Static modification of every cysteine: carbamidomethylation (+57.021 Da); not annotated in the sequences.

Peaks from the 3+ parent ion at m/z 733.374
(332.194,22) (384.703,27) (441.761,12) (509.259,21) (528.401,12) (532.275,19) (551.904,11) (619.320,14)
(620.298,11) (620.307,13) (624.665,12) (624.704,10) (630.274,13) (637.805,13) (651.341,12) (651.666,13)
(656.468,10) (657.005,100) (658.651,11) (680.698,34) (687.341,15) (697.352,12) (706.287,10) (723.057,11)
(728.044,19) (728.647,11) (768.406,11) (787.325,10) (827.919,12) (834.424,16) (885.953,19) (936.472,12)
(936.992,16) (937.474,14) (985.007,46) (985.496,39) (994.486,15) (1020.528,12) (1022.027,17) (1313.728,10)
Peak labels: 332.19 (y3+ +GQK), 532.28 (y5+ +AE), 768.41 (y7+ +HV), 384.70 (y7++), 619.32 (y11++), 885.95 (y15++), 936.47 (y16++ +T), 985.01 (y17++ +P), 657.01 (y17+++), 1020.53 (y18++ +A)
Best candidate: GTAPTFEEKLQDLHVAEGQK
Probability correct: 90%
Modified residues: none | Formula: C96H152N26O33 | Calculated mass: 2197.1015 Da | Share of listed intensity explained: 39% | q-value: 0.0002

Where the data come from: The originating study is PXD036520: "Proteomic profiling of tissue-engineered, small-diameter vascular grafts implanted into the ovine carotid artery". Taxon: Ovis aries. Protease: trypsin. The instrument was timsTOF Pro.